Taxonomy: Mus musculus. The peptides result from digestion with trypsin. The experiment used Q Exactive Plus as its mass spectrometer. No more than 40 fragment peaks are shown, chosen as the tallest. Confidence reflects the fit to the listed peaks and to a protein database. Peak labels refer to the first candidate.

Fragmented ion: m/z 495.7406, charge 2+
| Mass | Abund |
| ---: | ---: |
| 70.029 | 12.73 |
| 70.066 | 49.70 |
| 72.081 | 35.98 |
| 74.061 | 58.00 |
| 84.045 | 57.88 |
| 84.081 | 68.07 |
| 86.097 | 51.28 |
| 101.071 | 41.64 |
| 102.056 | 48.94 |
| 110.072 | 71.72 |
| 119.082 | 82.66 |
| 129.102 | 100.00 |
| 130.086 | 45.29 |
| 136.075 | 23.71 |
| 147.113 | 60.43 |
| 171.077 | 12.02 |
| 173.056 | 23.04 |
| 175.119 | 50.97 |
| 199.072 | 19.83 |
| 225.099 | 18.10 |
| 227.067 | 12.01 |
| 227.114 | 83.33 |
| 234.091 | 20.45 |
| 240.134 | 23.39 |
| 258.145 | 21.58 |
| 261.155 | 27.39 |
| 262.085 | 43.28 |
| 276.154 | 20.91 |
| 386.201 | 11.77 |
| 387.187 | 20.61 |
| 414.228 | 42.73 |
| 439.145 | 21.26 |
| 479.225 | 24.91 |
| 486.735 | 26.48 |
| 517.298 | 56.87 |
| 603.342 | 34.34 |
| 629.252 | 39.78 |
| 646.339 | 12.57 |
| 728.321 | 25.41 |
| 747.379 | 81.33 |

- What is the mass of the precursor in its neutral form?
  989.467 Da. Working: subtract the proton mass 1.00728 from the m/z, then multiply by 2.

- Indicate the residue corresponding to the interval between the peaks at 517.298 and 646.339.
  Observed 129.041, residue mass 129.043, matched to glutamate (E).

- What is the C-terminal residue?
  Lysine (K)

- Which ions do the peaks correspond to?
  147.113: y1 +K; 276.154: y2 +E; 517.298: y4 +LQ; 646.339: y5 +E; 747.379: y6 +T; 129.102: y1-18; 130.086: y1-17; 258.145: y2-18; 386.201: y3-18; 387.187: y3-17; 227.067: b2-17; 101.071: a1; 486.735: prec-18^2; 74.061: imm. T; 84.045: imm. E-18; 84.081: imm. K-17; 86.097: imm. L/I; 102.056: imm. E

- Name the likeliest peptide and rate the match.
  QDTELQEK (secure)

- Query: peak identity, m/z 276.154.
  Peak at m/z 276.154, assigned y2: the last 2 residues (EK), charge 1+.

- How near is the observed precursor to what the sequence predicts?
  Expected m/z 495.7406; deviation +0.1 ppm.